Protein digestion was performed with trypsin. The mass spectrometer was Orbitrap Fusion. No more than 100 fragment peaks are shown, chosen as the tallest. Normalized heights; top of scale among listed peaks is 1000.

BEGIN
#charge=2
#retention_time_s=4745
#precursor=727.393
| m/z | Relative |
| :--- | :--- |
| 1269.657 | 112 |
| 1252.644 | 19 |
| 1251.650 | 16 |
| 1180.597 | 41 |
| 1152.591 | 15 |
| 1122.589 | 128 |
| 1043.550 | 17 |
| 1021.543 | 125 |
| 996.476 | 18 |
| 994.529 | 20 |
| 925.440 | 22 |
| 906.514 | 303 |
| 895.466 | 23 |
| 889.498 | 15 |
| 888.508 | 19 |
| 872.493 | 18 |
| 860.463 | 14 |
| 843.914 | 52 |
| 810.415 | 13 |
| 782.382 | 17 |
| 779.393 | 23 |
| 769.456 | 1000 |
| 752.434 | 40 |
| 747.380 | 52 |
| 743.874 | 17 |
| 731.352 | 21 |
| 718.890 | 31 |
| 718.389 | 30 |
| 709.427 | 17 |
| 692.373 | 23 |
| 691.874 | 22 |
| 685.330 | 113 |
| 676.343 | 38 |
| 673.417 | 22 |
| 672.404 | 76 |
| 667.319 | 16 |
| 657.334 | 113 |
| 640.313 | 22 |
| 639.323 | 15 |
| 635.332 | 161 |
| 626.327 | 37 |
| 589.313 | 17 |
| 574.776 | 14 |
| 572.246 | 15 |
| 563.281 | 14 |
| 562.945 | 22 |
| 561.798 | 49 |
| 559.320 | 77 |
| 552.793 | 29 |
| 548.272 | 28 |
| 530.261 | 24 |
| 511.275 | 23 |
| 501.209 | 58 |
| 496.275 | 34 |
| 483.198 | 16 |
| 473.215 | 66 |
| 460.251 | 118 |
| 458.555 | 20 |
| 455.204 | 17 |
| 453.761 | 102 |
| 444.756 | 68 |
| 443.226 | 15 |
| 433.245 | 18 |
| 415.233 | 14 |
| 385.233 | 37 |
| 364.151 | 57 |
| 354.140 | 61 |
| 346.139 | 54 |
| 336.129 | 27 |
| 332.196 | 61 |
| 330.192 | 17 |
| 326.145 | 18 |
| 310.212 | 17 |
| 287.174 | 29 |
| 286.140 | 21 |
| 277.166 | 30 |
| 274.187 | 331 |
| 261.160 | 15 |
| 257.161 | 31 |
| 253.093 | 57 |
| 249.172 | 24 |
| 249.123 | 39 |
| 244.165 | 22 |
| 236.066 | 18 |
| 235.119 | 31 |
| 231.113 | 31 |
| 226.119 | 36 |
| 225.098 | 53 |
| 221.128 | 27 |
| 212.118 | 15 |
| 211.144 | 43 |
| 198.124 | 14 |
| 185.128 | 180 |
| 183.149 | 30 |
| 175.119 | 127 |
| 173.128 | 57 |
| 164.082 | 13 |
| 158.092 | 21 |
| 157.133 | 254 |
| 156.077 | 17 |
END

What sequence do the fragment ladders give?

Converting the precursor at m/z 727.393 (2+) to neutral mass gives 1452.771 Da.

y series, read from the C-terminus, starting from water plus a proton (19.018):
y1 175.119: +156.101 = R
y2 274.187: +99.068 = V
y? 460.251: +186.064 = perhaps W, or A + D, or E + G (order unknown)
y? 559.320: +99.069 = V
y? 672.404: +113.084 = L/I
y? 769.456: +97.052 = P
y? 906.514: +137.058 = H
y? 1021.543: +115.029 = D
y? 1122.589: +101.046 = T
y? 1269.657: +147.068 = F
Mass difference, last y ion to MH+: 184.12 = perhaps A + L/I (order unknown)

b series, read from the N-terminus, starting from a proton (1.007):
b2 185.128: +184.121 = perhaps A + L/I (order unknown)
b3 332.196: +147.068 = F
b4 433.245: +101.049 = T
b5 548.272: +115.027 = D
b6 685.330: +137.058 = H
b7 782.382: +97.052 = P
b8 895.466: +113.084 = L/I
b9 994.529: +99.063 = V
b? 1180.597: +186.068 = perhaps W, or A + D, or E + G (order unknown)
MH+ less water exceeds the last b ion by 255.17, corresponding to perhaps R + V (order unknown)

Partial sequence: (184.121 Da)FTDHPLV(186.068 Da)VR. Read L as L or I.

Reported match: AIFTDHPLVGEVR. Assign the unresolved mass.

184.121 = AI (calculated 184.121)
186.068 = GE (calculated 186.064)
Whole peptide: calculated 1452.773 Da, measured 1452.771.

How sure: 99%
Peak labels: 157.133 a2, 158.092 y1-NH3, 175.119 y1, 183.149 int PL-CO, 185.128 b2, 211.144 int PL, 221.128 int FT-CO, 225.098 int DH-CO, 231.113 int FT-H2O, 235.119 int HP, 249.123 int FT, 253.093 int DH, 257.161 y2-NH3, 261.160 int IF, 274.187 y2, 286.140 int VGE, 310.212 int PLV, 332.196 b3, 336.129 int TDH-H2O, 346.139 int FTD-H2O, 354.140 int TDH, 364.151 int FTD, 385.233 y7++, 415.233 b4-H2O, 433.245 b4, 443.226 y4-NH3, 444.756 y8-H2O++, 453.761 y8++, 460.251 y4, 496.275 int PLVGE, 501.209 int FTDH, 511.275 y9++, 530.261 b5-H2O, 548.272 b5, 552.793 y10-H2O++, 559.320 y5, 561.798 y10++, 626.327 y11-H2O++, 635.332 y11++, 657.334 a6, 667.319 b6-H2O, 672.404 y6, 685.330 b6, 691.874 y12++, 692.373 y12++ 13C, 718.389 parent-H2O++, 718.890 parent-H2O++ 13C, 752.434 y7-NH3, 769.456 y7, 782.382 b7, 888.508 y8-H2O, 895.466 b8, 906.514 y8, 994.529 b9, 1021.543 y9, 1122.589 y10, 1180.597 b11, 1251.650 y11-H2O, 1252.644 y11-H2O 13C, 1269.657 y11